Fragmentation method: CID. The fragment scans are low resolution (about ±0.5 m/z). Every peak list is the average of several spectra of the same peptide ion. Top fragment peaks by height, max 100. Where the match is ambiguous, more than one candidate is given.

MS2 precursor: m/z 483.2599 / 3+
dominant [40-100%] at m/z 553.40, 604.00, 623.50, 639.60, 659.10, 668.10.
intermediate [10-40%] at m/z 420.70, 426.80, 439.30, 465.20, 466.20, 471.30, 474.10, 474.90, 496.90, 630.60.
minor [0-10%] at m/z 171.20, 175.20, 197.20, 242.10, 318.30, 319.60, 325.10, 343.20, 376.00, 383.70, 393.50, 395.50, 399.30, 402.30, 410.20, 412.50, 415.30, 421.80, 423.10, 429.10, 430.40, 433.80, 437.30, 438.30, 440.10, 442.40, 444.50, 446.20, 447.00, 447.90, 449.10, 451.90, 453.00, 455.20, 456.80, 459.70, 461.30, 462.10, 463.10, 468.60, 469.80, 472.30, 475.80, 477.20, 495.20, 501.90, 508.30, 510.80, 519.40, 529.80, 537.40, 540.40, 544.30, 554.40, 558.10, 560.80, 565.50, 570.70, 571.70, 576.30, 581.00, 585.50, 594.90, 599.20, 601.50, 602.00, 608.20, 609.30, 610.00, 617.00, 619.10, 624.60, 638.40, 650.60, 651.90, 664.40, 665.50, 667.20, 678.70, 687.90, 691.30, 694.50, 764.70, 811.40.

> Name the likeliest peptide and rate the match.
* LGATIDIEHSHVR	0.99

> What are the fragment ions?
b_2 at 171.20 | y_1 at 175.20 | b_3 at 242.10 | b_4 at 343.20 | y_11^3+ at 426.80 | y_7^2+ at 439.30 | y_8^2+ at 496.90 | y_9^2+ at 553.40 | y_10^2+ at 604.00 | y_11-18^2+ at 630.60 | y_11^2+ at 639.60 | y_12^2+ at 668.10

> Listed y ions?
y1, y7, y8, y9, y10, y11 and y12.